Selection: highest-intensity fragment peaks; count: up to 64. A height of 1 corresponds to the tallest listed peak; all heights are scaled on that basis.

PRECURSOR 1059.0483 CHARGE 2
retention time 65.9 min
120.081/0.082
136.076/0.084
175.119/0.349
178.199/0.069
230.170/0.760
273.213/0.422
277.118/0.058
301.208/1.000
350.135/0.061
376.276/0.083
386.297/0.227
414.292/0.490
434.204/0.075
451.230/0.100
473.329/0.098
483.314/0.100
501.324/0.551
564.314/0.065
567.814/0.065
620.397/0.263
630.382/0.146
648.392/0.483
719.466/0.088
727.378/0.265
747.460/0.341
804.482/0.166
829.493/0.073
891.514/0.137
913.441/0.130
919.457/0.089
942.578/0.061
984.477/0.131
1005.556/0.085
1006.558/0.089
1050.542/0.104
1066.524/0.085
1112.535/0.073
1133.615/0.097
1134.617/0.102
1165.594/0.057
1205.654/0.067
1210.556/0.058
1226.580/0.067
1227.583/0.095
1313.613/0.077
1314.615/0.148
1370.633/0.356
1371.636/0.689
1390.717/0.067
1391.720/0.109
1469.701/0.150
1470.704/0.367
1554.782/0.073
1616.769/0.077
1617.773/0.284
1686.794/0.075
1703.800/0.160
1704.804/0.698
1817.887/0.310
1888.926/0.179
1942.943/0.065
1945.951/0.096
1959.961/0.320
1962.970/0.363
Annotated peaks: y1 = 175.119, y3 = 451.230, y4 = 564.314, y5 = 727.378, y7 = 913.441, y8 = 984.477, y9 = 1112.535, y10 = 1226.580, y11 = 1313.613, y12 = 1370.633, y13 = 1469.701, y14 = 1616.769, y15 = 1703.800, b1 = 301.208, b2 = 414.292, b3 = 501.324, b4 = 648.392, b5 = 747.460, b6 = 804.482, b7 = 891.514, b8 = 1005.556, b9 = 1133.615, b12 = 1390.717, y3-NH3 = 434.204, b3-H2O = 483.314, b4-H2O = 630.382, a1 = 273.213, a2 = 386.297, a3 = 473.329, a4 = 620.397, a5 = 719.466, precursor-NH3^2+ = 1050.542, int FE = 277.118, int GEY = 350.135, immonium F = 120.081, immonium Y = 136.076, whole tag = 230.170, b8 isotope = 1006.558, b9 isotope = 1134.617, y10 isotope = 1227.583, b12 isotope = 1391.720
First choice: [+229.1629]-AISFVGSNQAGEYIFER
Chance of being right: 0.99
PTMs: a TMT 6/10/11-plex tag on the N-terminus
Chemical formula: C93[13C]4H146N23[15N]O29
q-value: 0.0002

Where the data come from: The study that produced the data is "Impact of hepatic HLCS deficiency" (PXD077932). The sample under study is from Mus musculus. Sample details: run type: fraction series; material: liver; genotype: Hlcs floxed; time: 24 h fasted; tmt mix: eGFP-injected control and iCre-injected Hlcs liver knockout; fraction: 6. The peptides result from digestion with trypsin. The fragmentation method was HCD, and the measurements were made on Orbitrap Fusion Lumos.